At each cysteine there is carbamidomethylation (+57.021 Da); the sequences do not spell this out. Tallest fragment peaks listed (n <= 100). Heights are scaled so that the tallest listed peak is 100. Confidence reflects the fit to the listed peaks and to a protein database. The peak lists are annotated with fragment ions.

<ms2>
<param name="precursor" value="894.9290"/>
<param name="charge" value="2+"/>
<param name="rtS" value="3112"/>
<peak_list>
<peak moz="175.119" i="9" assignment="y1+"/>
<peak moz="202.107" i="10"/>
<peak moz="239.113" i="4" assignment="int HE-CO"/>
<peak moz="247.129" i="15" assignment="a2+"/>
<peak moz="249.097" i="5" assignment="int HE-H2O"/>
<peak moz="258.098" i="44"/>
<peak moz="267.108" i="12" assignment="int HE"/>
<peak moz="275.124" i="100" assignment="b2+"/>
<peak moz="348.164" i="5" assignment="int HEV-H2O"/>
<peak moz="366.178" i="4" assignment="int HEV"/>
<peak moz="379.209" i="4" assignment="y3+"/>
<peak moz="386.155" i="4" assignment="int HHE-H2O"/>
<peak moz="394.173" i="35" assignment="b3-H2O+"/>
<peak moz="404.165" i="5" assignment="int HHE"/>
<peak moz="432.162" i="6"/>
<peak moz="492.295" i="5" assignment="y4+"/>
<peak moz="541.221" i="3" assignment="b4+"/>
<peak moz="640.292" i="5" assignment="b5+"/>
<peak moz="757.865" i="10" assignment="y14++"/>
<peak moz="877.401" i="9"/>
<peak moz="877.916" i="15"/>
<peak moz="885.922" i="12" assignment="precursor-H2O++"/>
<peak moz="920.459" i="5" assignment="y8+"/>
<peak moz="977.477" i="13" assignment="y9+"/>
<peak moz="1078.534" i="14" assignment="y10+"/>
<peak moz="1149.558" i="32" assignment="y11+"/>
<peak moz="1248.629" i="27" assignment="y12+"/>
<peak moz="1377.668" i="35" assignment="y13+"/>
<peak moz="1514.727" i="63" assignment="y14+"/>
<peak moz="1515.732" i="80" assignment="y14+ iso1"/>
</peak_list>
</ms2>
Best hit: HHHEVATGGQNELGFR (prob. 99%)
Modified residues: none; Mass error: -1.0 ppm; Share of listed intensity explained: 86%; Bonds covered: 10 of 15

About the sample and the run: Sample conditions: organism: Trichodesmium; material: colonies of mixed morphology; setting: open ocean surface, subtropical Atlantic; extract: SDS protein extract, tryptic digest. Proteolysis was carried out with trypsin. Instrument | Q Exactive HF.